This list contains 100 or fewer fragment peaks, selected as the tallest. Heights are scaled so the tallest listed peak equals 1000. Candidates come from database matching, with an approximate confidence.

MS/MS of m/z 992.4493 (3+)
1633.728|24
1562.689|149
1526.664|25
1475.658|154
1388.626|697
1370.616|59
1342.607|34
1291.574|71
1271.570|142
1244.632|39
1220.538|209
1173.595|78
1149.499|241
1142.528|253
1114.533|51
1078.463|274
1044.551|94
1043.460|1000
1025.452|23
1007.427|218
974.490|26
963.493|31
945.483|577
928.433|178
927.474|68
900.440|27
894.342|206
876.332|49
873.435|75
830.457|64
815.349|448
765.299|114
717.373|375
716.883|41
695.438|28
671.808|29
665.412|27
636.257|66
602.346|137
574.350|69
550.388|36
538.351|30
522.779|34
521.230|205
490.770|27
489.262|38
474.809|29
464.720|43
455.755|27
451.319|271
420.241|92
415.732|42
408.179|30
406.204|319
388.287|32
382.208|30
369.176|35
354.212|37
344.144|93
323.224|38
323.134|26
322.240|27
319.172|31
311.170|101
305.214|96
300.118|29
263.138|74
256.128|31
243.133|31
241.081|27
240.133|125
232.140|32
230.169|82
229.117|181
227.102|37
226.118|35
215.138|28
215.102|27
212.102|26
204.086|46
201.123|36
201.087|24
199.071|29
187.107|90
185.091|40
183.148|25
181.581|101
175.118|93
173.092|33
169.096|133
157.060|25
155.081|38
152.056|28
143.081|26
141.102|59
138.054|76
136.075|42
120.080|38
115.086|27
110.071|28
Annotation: 175.118 -> y1, 232.140 -> y2, 319.172 -> y3, 406.204 -> y4, 521.230 -> y5, 636.257 -> y6, 765.299 -> y7, 894.342 -> y8, 1007.427 -> y9, 1078.463 -> y10, 1149.499 -> y11, 1220.538 -> y12, 1291.574 -> y13, 1388.626 -> y14, 1475.658 -> y15, 1562.689 -> y16, 1633.728 -> y17, 420.241 -> b1, 815.349 -> b4, 928.433 -> b5, 1043.460 -> b6, 1142.528 -> b7, 1271.570 -> b8, 1342.607 -> b9, 876.332 -> y8-H2O, 1370.616 -> y14-H2O, 489.262 -> b2-H3PO4, 602.346 -> b3-H3PO4, 717.373 -> b4-H3PO4, 830.457 -> b5-H3PO4, 945.483 -> b6-H3PO4, 1025.452 -> b6-H2O, 1044.551 -> b7-H3PO4, 1173.595 -> b8-H3PO4, 1244.632 -> b9-H3PO4, 900.440 -> a5, 1114.533 -> a7, 115.086 -> int. AA-CO, 141.102 -> int. PA-CO, 143.081 -> int. AA, 169.096 -> int. PA, 173.092 -> int. EA-CO, 185.091 -> int. SP, 187.107 -> int. DV-CO, 201.087 -> int. EA, 201.123 -> int. LD-CO, 215.102 -> int. DV, 215.138 -> int. LE-CO, 229.117 -> int. LD, 240.133 -> int. PAA, 243.133 -> int. LE, 256.128 -> int. SPA, 311.170 -> int. PAAA, 344.144 -> int. DLD, 382.208 -> int. PAAAA, 305.214 -> intact tag
Match: [TMTpro]-DS[Phospho]LDLDVEAASSPAAAALEEDDSSGR
Posterior probability: 0.99
PTMs: a TMTpro tag on the N-terminus and phosphorylation on S2
Molecular formula: C112[13C]7H193N30[15N]2O54P
Theoretical neutral mass: 2974.3253 Da
Cleavages seen: 23 of 25
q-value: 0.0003
Observed mass: 2974.326 Da
Order not shown by the fragments: S2-D4

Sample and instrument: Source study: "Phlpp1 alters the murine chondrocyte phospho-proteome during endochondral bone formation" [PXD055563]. Sample origin: Mus musculus. Conditions of this sample: material: chondrocytes; extract: phosphopeptide enriched (Fe-NTA); fraction: 02. Protease: trypsin. The mass spectrometer was Orbitrap Fusion Lumos.